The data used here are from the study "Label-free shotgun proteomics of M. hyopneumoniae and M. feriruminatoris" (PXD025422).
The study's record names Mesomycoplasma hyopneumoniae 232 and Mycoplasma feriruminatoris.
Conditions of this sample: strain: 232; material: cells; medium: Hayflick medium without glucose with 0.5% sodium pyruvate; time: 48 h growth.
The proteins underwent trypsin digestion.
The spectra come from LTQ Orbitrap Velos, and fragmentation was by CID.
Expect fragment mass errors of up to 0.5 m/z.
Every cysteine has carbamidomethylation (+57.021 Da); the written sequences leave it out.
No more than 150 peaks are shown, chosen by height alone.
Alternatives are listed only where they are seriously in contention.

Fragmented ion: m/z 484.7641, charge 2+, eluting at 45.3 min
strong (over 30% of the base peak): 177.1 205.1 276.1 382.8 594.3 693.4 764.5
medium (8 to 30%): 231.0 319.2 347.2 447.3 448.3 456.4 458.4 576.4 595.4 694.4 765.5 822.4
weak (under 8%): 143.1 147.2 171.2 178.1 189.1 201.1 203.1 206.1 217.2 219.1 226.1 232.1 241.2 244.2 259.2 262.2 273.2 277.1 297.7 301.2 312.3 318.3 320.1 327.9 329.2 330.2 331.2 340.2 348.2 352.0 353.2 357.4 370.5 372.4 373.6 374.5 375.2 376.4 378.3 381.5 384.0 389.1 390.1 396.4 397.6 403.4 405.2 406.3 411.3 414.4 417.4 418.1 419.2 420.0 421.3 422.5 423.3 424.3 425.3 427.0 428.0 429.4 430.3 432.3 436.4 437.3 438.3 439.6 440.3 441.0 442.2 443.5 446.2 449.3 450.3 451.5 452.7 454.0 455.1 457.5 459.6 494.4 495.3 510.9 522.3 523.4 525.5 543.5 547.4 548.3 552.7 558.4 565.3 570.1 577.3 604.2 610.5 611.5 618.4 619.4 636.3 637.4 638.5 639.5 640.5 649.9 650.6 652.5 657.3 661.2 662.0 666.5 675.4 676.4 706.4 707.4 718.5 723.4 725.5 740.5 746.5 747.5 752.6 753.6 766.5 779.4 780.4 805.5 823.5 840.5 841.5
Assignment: GFAVFKGDK
Match probability: 0.99
Formula: C46H69N11O12
Error: +1.0 ppm
Intensity explained: 74%
Protein match: P110 membrane protein (p110, Q600G1)
Protein's organism: Mesomycoplasma hyopneumoniae
Peak assignments: y1 = 147.2; a2 = 177.1; b2 = 205.1; y2-H2O = 244.2; b3 = 276.1; y3 = 319.2; y6(2+) or a4 = 347.2; b4 = 375.2; b4+i = 376.4; y7(2+) = 382.8; y4-H2O = 429.4; y4 = 447.3; y8(2+) = 456.4; b5 = 522.3; b5+i = 523.4; y5-H2O = 576.4; y5 = 594.3; y5+i = 595.4; y6-H2O = 675.4; y6 = 693.4; y6+i = 694.4; y7-H2O = 746.5; y7 = 764.5; y7+i = 765.5; b8 = 822.4; b8+i = 823.5